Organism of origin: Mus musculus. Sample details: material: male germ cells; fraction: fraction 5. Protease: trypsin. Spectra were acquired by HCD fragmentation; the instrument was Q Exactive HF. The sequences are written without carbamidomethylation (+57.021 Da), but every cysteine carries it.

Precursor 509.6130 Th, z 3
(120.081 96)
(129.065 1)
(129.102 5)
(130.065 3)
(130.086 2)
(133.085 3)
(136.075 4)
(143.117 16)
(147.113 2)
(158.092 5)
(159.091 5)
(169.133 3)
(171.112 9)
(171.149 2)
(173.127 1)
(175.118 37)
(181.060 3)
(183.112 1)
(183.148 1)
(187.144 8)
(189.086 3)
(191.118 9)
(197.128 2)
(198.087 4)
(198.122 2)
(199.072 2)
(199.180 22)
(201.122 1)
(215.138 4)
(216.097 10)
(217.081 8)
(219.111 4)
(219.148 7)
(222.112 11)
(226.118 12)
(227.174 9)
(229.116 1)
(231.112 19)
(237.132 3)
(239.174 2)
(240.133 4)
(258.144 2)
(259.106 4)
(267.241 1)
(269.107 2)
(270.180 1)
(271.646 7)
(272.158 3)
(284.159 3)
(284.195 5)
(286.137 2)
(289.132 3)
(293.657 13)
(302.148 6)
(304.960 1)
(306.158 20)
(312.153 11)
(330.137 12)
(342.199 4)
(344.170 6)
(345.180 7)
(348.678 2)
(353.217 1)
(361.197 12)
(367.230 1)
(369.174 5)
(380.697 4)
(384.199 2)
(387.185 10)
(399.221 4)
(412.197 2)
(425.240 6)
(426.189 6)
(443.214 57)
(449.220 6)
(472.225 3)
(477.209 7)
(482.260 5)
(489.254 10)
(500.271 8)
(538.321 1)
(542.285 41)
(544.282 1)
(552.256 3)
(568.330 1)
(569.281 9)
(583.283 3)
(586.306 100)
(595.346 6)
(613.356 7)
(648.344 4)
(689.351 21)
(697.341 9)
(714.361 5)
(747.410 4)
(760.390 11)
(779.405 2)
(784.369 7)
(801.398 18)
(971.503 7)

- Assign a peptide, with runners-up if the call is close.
  LLDTIGISQPQWR
Confidence: 99%

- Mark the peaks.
  158.092: y1-NH3
159.091: imm. W
175.118: y1
199.180: a2
227.174: b2
240.133: GIS-H2O internal
258.144: GIS internal
272.158: TIG internal
284.195: IGI internal
293.657: y4^2+
342.199: b3
344.170: y2-NH3
361.197: y2
387.185: DTIG internal
412.197: PQW internal
425.240: b4-H2O
472.225: y3-NH3
489.254: y3
538.321: b5-H2O
569.281: y4-NH3
586.306: y4
595.346: b6-H2O
613.356: b6
697.341: y5-NH3
714.361: y5
784.369: y6-NH3
801.398: y6
971.503: y8

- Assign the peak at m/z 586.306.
  At m/z 586.306 the ion is y4, which denotes the last 4 residues (PQWR), charge 1+.

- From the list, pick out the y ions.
  y1, y2, y3, y4, y5, y6 and y8.

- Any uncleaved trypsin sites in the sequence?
  No missed cleavages.